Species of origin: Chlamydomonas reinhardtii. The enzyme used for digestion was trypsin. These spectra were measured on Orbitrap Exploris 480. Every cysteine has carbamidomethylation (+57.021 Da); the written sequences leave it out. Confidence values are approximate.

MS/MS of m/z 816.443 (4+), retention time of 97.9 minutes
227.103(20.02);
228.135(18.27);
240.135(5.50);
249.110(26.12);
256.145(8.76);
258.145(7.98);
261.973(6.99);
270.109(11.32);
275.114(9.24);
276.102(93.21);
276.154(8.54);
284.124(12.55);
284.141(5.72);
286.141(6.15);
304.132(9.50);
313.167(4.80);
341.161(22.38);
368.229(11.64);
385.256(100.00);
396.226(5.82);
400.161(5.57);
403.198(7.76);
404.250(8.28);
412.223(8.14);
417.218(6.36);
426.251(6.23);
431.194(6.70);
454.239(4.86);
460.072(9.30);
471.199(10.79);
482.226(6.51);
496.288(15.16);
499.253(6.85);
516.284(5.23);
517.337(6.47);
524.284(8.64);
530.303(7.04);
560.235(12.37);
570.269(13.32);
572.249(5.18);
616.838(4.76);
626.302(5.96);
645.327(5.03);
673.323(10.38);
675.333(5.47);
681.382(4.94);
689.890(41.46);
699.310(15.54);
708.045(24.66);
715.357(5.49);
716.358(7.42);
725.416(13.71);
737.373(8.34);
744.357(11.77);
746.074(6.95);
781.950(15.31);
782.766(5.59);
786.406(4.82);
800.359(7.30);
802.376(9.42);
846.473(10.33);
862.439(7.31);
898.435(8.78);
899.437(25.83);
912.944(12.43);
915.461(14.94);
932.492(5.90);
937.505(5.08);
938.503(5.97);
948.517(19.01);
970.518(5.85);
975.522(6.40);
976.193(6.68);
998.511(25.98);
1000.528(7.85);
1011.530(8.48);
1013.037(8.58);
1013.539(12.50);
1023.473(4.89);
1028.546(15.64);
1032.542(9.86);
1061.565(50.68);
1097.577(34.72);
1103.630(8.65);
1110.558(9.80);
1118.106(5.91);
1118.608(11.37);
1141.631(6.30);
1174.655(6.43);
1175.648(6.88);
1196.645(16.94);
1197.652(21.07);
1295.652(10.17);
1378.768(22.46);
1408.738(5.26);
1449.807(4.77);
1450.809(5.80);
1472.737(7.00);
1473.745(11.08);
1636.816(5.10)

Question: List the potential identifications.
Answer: GDLNVGM[Oxidation]VLILPEGFELAPPDRVPAEIKEK [very strong, 99%]

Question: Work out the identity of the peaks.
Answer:
| m/z | ion |
|---|---|
| 276.15 | y2 |
| 404.25 | y3 |
| 517.34 | y4 |
| 1378.77 | y12 |
| 689.89 | y12 2+ |
| 1449.81 | y13 |
| 781.95 | y14 2+ |
| 846.47 | y15 2+ |
| 948.52 | y17 2+ |
| 1013.04 | y18 2+ |
| 1061.57 | y19 2+ |
| 708.05 | y19 3+ |
| 1118.11 | y20 2+ |
| 1174.66 | y21 2+ |
| 286.14 | b3 |
| 499.25 | b5 |
| 802.38 | b8 |
| 915.46 | b9 |
| 1028.55 | b10 |
| 1141.63 | b11 |
| 681.38 | y12-NH3 2+ |
| 482.23 | b5-NH3 |
| 898.44 | b9-NH3 |
| 258.15 | a3 |
| 284.12 | PEG internal |
| 304.13 | VGM[Oxidation] internal |
| 403.20 | VGM[Oxidation]V internal |
| 417.22 | GM[Oxidation]VL internal |
| 431.19 | PEGF internal |
| 560.24 | PEGFE internal |
| 673.32 | PEGFEL internal |
| 1013.54 | y18 2+ M+1 |
| 1118.61 | y20 2+ M+1 |
| 1450.81 | y13 M+1 |

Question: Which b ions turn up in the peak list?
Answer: b3, b5, b8, b9, b10 and b11.